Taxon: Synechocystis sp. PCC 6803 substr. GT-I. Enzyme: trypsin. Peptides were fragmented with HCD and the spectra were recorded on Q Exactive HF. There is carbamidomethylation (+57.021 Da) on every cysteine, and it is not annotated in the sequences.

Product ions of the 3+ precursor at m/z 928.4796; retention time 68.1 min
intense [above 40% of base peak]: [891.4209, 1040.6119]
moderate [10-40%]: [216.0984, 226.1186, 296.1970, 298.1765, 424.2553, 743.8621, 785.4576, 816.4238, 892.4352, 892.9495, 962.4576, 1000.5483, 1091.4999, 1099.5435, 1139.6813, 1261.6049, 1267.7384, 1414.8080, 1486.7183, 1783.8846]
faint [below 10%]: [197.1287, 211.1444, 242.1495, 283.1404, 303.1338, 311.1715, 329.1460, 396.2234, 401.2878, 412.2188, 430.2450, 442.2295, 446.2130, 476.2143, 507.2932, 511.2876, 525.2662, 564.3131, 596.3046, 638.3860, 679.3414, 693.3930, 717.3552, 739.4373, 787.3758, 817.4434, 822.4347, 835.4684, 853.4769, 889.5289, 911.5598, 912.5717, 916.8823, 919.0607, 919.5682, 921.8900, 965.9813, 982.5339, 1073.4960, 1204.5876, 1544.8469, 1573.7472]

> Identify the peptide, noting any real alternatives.
1) SQPVVQTLFPLSPQGLEAPDDEIFR [99%]

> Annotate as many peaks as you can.
| m/z | ion |
|---|---|
| 891.4209 | y7 |
| 962.4576 | y8 |
| 1091.4999 | y9 |
| 743.8621 | y13^2+ |
| 1261.6049 | y11 |
| 1486.7183 | y13 |
| 424.2553 | internal-QPVV |
| 226.1186 | internal-QP |
| 1000.5483 | b9 |
| 216.0984 | b2 |
| 296.1970 | internal-PVV |
| 1783.8846 | y16 |
| 298.1765 | internal-PLS |
| 679.3414 | y5 |
| 965.9813 | y17^2+ |
| 283.1404 | internal-PQG |
| 197.1287 | internal-PV |
| 564.3131 | y4 |
| 1204.5876 | y10 |
| 982.5339 | b9-18 |
| 446.2130 | y7^2+ |
| 525.2662 | internal-PQGLE |
| 396.2234 | internal-PQGL |
| 1573.7472 | y14 |
| 638.3860 | internal-PVVQTL |
| 787.3758 | y14^2+ |
| 412.2188 | b4 |
| 1073.4960 | y9-18 |
| 596.3046 | internal-PQGLEA |
| 211.1444 | internal-PL |
| 835.4684 | b8-18 |
| 853.4769 | b8 |
| 511.2876 | b5 |

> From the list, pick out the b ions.
b2, b4, b5, b8 and b9.

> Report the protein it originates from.
ATP synthase gamma chain (atpG, P17253), residues 183 to 207.

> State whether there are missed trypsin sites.
Missed cleavages: none.

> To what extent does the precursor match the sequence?
The expected m/z is 928.4799, making the error -0.3 ppm.